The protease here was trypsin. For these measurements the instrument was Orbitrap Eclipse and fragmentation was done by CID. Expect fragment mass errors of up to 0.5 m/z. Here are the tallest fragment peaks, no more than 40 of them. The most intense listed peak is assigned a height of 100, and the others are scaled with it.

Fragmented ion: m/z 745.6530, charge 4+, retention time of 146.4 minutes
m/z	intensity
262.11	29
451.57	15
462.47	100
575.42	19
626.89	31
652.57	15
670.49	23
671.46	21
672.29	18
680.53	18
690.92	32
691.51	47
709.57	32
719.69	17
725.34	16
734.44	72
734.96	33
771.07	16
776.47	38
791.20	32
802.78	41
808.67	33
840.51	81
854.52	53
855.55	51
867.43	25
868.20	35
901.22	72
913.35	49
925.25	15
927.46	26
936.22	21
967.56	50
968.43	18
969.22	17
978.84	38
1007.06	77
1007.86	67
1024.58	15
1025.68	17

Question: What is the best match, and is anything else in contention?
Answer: SLQDIIAILGMDELSEEDK[TMTpro]LTVSR 0.99

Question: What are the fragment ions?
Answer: 462.47 -> y4; 1007.06 -> y15^2; 734.44 -> y10^2; 854.52 -> b8; 967.56 -> b9; 913.35 -> y13^2; 978.84 -> y14^2; 808.67 -> y19^3; 709.57 -> y16^3; 262.11 -> y2; 927.46 -> y22^3; 670.49 -> b6; 575.42 -> y5; 968.43 -> b9 isotope; 771.07 -> y18^3; 1024.58 -> b10

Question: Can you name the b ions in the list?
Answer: b6, b8, b9 and b10.

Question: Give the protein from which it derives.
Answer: ATP synthase F(1) complex catalytic subunit beta, mitochondrial (Atp5f1b, P56480), residues 433 to 456.

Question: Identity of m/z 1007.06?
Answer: m/z 1007.06 is labelled y15^2, which refers to the last 15 residues (GMDELSEEDKLTVSR), charge 2+.

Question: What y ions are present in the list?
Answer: y2, y4, y5, y10, y13, y14, y15, y16, y18, y19 and y22.